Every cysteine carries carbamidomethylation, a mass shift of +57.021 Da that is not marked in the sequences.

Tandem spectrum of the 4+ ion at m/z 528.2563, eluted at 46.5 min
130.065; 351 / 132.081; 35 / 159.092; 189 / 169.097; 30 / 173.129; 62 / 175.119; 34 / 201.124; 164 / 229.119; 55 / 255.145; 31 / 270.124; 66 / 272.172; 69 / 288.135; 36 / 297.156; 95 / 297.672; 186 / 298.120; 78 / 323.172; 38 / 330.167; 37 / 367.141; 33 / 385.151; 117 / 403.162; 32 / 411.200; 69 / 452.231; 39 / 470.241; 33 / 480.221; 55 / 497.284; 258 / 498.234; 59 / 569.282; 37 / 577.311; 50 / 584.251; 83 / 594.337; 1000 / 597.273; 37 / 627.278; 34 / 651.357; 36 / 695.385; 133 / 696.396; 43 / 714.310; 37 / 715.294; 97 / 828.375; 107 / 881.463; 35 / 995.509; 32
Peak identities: Imm-W (159.092), int(PA) (169.097), int(SL-CO) (173.129), y1 (175.119), int(SL) (201.124), y2-NH3 (255.145), y2 (272.172), a2 (288.135), int(PAQ) (297.156), y5(2+) (297.672), b2-H2O (298.120), int(PPQ) (323.172), int(SLE) (330.167), b3-H2O (385.151), b3 (403.162), int(PAQN) (411.200), y4 (497.284), b4-H2O (498.234), y5-NH3 (577.311), y5 (594.337), b5-H2O (627.278), y6 (695.385), b6-H2O (714.310), y7 (881.463), y8 (995.509)
Ranked matches:
* EWSLESSPAQNWTPPQPR	0.90
Elemental formula: C94H136N26O30
Calculated mass: 2108.9916 Da
Intensity explained: 72%
Bond coverage: 8 of 17
From protein: ADP-ribosylation factor GTPase-activating protein 1 (ARFGAP1, Q8N6T3)
Organism: Homo sapiens
Observed mass: 2108.996 Da
Residues the ladder does not order: E1-S3, L4-Q10, P15-Q16

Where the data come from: Source organism: Homo sapiens. The digest was prepared with trypsin. Fragmentation: HCD.